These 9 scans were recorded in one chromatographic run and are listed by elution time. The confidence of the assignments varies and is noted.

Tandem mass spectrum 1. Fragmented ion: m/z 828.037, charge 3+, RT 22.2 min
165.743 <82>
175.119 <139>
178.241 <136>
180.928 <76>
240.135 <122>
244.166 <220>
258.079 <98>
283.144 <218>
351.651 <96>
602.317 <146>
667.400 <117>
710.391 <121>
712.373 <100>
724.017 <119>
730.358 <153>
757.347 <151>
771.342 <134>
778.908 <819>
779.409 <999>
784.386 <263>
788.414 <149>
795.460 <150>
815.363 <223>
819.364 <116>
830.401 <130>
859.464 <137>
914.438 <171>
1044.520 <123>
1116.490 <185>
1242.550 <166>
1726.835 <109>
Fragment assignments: 244.166 [y2], 602.317 [y5], 815.363 [b7], 859.464 [y8], 914.438 [b8], 1044.520 [y10], 1116.490 [b10], 1242.550 [b12-H3PO4]
Suggested sequence: ANRTEENVSDGS(ph)PNAGTVEQTPK as its M+1 isotope
Estimated confidence: 0.85
Measured neutral mass: 2481.089 Da (M+1 peak)

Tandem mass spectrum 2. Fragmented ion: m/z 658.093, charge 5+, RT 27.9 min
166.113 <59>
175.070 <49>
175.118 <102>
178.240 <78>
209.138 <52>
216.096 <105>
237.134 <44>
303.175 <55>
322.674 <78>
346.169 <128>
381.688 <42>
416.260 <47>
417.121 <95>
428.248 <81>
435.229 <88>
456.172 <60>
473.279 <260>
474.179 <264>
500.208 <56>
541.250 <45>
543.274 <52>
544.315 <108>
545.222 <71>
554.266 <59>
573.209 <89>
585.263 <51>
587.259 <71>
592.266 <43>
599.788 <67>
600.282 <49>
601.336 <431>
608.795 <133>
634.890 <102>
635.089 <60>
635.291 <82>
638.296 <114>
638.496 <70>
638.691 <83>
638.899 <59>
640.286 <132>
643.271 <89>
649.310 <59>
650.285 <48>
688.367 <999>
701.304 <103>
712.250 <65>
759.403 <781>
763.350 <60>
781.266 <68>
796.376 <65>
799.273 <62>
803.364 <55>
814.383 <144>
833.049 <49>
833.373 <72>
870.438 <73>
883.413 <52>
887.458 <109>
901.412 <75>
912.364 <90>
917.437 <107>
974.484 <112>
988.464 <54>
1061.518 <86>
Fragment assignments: 166.113 [y2++], 175.118 [y1], 209.138 [a2], 237.134 [b2], 322.674 [y5++], 346.169 [b6++], 381.688 [b7++], 543.274 [y10-H2O++], 554.266 [b5], 638.296 [precursor-H3PO4^5], 638.496 [precursor-H3PO4^5 iso1], 638.691 [precursor-H3PO4^5 iso2]
Suggested sequence: HVMSVHAS(ph)GDASHTARDEVDAAESTPTDRR as its M+1 isotope
Estimated confidence: 0.20
Close rivals: HVMSVHASGDASHTARDEVDAAEST(ph)PTDRR as its M+1 isotope [0.15]; HVMSVHASGDAS(ph)HTARDEVDAAESTPTDRR as its M+1 isotope [0.10]; HVMSVHASGDASHTARDEVDAAES(ph)TPTDRR as its M+1 isotope [0.05]
These differ only in where the modification sits.
Measured neutral mass: 3285.429 Da (M+1 peak)

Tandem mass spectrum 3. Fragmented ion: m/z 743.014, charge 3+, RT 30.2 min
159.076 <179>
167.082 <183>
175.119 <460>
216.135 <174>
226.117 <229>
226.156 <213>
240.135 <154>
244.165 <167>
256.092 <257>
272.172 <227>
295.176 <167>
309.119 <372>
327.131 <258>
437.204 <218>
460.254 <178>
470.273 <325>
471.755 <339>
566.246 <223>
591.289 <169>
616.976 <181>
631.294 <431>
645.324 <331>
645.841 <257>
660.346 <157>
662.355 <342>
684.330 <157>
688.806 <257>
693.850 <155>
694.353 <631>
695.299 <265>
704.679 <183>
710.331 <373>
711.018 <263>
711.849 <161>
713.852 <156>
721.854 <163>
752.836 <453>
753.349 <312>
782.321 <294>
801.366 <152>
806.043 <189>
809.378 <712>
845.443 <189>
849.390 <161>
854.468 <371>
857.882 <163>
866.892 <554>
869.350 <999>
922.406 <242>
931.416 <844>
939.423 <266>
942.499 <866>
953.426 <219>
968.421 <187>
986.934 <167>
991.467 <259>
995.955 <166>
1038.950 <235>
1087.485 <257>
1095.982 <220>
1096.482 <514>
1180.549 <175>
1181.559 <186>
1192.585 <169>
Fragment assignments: 175.119 [y1], 216.135 [b2], 272.172 [y2], 460.254 [y4], 471.755 [y9++], 688.806 [y13-H2O++], 845.443 [y8], 942.499 [y9], 1087.485 [b12-NH3], 1180.549 [y11], 1181.559 [y11 iso1]
Suggested sequence: SKSPASTSSVN(deam)GT(ph)PGSQLSTPR
Estimated confidence: 0.50
Close rivals: SKS(ph)PASTSSVNGTPGSQLSTPR as its M+1 isotope [0.05]
Measured neutral mass: 2226.020 Da

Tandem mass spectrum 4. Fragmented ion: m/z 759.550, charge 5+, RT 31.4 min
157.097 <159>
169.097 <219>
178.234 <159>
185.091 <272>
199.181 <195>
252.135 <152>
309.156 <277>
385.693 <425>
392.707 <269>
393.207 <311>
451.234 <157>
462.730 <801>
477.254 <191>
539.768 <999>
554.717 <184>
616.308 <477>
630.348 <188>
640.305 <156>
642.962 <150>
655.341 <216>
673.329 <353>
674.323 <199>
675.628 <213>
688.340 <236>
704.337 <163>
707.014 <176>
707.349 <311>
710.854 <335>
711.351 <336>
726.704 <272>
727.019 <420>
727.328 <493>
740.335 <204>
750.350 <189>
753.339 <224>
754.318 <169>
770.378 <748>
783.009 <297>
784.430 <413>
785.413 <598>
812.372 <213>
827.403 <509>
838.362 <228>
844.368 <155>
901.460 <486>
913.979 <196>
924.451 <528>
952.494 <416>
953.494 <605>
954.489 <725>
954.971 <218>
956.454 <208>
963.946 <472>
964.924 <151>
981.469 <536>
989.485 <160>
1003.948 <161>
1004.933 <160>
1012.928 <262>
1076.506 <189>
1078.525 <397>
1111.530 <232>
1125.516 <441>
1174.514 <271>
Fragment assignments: 252.135 [PGP internal], 309.156 [PGPG internal], 385.693 [y8++], 462.730 [y10++], 539.768 [y12++], 616.308 [y6], 640.305 [b11-H3PO4++], 673.329 [y7], 675.628 [b18+++], 704.337 [b12-H3PO4++], 770.378 [y8], 783.009 [b22+++], 827.403 [y9], 844.368 [b24+++], 924.451 [y10], 963.946 [b18-H3PO4++], 981.469 [y11], 1012.928 [b18++], 1078.525 [y12]
Suggested sequence: RRDSDMAS(ph)HIQQPGGHGNPGPAPSPSPGPGPGPGASER as its M+1 isotope
Estimated confidence: 0.60
Close rivals: RRDS(ph)DMASHIQQPGGHGNPGPAPSPSPGPGPGPGASER as its M+1 isotope [0.30]
These differ only in where the modification sits.
Measured neutral mass: 3792.714 Da (M+1 peak)

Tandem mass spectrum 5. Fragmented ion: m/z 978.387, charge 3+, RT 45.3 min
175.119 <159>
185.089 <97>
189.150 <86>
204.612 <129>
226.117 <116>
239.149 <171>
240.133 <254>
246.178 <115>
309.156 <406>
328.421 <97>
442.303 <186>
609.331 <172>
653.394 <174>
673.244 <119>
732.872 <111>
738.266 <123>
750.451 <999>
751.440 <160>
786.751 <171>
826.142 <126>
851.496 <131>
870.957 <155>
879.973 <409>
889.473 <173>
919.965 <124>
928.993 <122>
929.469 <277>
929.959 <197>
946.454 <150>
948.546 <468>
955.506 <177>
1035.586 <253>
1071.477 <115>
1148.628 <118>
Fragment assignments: 239.149 [b2-H2O], 240.133 [b2-NH3], 246.178 [y2], 309.156 [PPN internal], 442.303 [y4], 653.394 [y6], 750.451 [y7], 851.496 [y8], 948.546 [y9], 1035.586 [y10]
Suggested sequence: QKS(ph)NS(ph)QC(cam)DS(ph)HDEEISPTPPNPVVK
Estimated confidence: 0.35
Close rivals: QKS(ph)NS(ph)QC(cam)DSHDEEIS(ph)PTPPNPVVK [0.15]; QKS(ph)NSQC(cam)DS(ph)HDEEIS(ph)PTPPNPVVK [0.15]; QKSNS(ph)QC(cam)DS(ph)HDEEIS(ph)PTPPNPVVK [0.15]
These differ only in where the modification sits.
Measured neutral mass: 2932.139 Da

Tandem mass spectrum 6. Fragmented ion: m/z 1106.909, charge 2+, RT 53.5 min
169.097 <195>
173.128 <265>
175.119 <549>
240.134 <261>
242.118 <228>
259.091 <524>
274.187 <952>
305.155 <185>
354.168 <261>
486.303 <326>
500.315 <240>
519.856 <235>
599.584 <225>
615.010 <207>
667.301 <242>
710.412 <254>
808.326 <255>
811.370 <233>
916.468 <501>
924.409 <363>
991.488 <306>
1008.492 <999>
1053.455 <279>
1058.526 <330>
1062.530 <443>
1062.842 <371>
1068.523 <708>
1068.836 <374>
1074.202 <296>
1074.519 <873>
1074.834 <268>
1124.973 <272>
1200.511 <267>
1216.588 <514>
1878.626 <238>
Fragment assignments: 175.119 [y1], 259.091 [b2], 274.187 [y2], 354.168 [b3-H2O], 667.301 [y5], 924.409 [y7], 1053.455 [y8], 1200.511 [y9]
Suggested sequence: EELEDDS(ph)DFEQEDYDVR
Estimated confidence: 0.90
Measured neutral mass: 2211.803 Da

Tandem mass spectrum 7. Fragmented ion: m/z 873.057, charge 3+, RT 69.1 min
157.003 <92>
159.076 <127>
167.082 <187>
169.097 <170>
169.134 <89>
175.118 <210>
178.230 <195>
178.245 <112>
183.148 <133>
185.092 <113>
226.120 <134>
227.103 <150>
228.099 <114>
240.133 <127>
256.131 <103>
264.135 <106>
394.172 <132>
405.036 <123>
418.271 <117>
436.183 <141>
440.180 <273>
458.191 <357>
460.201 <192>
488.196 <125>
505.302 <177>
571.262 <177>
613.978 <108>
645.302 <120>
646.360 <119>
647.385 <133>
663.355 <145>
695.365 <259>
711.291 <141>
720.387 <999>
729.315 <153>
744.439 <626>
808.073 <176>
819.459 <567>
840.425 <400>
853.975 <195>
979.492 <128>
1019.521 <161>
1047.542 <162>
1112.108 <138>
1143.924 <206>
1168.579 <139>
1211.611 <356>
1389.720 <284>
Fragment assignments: 256.131 [PGT internal], 418.271 [y4], 458.191 [PGTSD internal], 460.201 [a5], 488.196 [b5], 505.302 [y5], 663.355 [y7], 695.365 [y15++], 720.387 [y8], 729.315 [b8-H2O], 819.459 [y9], 1389.720 [y15]
Suggested sequence: SDDGLSTASS(ph)PEPGTSDLVGSASSALK as its M+1 isotope
Estimated confidence: 0.55
Close rivals: SDDGLSTAS(ph)SPEPGTSDLVGSASSALK as its M+1 isotope [0.10]; SDDGLS(ph)TASSPEPGTSDLVGSASSALK as its M+1 isotope [0.10]; SDDGLST(ph)ASSPEPGTSDLVGSASSALK as its M+1 isotope [0.10]
These differ only in where the modification sits.
Measured neutral mass: 2616.149 Da (M+1 peak)

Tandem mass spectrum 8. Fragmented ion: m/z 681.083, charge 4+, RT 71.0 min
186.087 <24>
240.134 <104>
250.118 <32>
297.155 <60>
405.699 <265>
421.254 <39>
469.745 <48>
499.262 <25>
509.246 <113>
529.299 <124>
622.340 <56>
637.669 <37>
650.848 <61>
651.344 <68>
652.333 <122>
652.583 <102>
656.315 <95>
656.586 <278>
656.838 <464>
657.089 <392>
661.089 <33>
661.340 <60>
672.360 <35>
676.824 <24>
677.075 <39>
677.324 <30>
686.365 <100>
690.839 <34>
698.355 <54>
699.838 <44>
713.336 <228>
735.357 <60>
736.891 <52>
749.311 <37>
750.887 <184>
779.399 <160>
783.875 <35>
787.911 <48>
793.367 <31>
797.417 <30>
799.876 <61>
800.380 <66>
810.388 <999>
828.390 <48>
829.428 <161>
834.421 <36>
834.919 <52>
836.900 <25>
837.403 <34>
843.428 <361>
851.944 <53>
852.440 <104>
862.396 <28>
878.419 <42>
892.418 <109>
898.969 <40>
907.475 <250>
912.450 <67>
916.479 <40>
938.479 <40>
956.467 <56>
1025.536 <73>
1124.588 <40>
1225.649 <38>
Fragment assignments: 499.262 [y5], 698.355 [y7], 749.311 [b6-H2O], 793.367 [y24+++], 797.417 [y8], 862.396 [b7-H2O], 912.450 [y9], 1025.536 [y10], 1124.588 [y11], 1225.649 [y12]
Suggested sequence: WRS(ph)LGSLSQGSANATVLDVAQTGGHK as its M+1 isotope
Estimated confidence: 0.30
Close rivals: WRSLGS(ph)LSQGSAN(deam)ATVLDVAQTGGHK [0.25]; WRSLGS(ph)LSQGSANATVLDVAQTGGHK as its M+1 isotope [0.10]; WRSLGS(ph)LSQ(deam)GSANATVLDVAQTGGHK [0.10]
Measured neutral mass: 2720.303 Da (M+1 peak)

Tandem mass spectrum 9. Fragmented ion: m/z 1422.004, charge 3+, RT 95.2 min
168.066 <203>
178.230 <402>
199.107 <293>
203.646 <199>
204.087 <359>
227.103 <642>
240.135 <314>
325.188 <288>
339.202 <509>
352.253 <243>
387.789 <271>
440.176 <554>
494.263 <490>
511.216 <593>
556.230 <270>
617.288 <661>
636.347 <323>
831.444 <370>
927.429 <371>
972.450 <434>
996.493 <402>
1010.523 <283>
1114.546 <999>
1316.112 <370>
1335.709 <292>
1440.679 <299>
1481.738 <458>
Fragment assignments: 199.107 [y3++], 339.202 [PLQ internal], 494.263 [y4], 831.444 [y7], 972.450 [y18++], 1114.546 [y10], 1481.738 [y14]
Suggested sequence: LLPEPLQASLWS(ph)PSAVC(cam)GMTTPPTS(ph)PGNVPADLSHPYSK as its M+1 isotope
Estimated confidence: 0.25
Close rivals: LLPEPLQASLWSPSAVC(cam)GMTT(ph)PPTS(ph)PGNVPADLSHPYSK as its M+1 isotope [0.10]; LLPEPLQASLWSPS(ph)AVC(cam)GMTTPPTS(ph)PGNVPADLSHPYSK as its M+1 isotope [0.10]; LLPEPLQAS(ph)LWSPSAVC(cam)GMTTPPTS(ph)PGNVPADLSHPYSK as its M+1 isotope [0.05]
These differ only in where the modification sits.
Measured neutral mass: 4262.990 Da (M+1 peak)

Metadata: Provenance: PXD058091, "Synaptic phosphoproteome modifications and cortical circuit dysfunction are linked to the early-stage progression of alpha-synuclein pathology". The biological source of the sample is Mus musculus. Experimental condition: strain: C57; material: sensorimotor cortex homogenate; treatment: alpha-synuclein preformed fibrils; time: 3 months post-injection; extract: phosphopeptide enrichment (PolyMAC). The proteins underwent trypsin digestion. Data were collected with HCD fragmentation on Orbitrap Fusion Lumos.